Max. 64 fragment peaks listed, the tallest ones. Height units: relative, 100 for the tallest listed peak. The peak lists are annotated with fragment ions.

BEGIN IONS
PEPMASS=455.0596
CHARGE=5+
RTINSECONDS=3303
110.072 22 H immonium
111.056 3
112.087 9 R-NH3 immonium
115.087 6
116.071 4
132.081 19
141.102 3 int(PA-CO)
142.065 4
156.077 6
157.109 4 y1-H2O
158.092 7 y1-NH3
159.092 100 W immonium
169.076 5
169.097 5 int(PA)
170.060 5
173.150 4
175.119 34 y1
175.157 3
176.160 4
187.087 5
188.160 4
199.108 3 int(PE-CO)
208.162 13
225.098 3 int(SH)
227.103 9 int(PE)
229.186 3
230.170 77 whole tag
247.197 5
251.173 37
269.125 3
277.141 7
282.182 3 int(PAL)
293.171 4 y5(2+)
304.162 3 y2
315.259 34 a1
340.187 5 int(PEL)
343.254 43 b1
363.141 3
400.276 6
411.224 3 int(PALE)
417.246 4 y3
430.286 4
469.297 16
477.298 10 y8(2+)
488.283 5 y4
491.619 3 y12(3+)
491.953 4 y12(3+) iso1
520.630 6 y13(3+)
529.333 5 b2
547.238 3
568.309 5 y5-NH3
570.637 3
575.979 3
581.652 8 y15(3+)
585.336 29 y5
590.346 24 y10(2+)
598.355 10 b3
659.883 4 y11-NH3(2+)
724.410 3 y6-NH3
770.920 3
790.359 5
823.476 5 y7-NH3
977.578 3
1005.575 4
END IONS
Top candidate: (tmt)-LWS(-h2o)NSHRPELVRPALER
Match probability: 60%
Could also be: (tmt)-LWSNS(-h2o)HRPELVRPALER - 25%
Protein match: Aldo-keto reductase family 1 member C2 (AKR1C2, P52895); Protein's organism: Homo sapiens; Precursor neutral mass: 2270.262 Da

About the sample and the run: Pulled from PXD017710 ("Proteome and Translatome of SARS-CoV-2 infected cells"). Species: Homo sapiens. The sample: run type: fraction series; material: cells; fraction: 7. Protease: trypsin. Spectra from Q Exactive HF, fragmentation method HCD.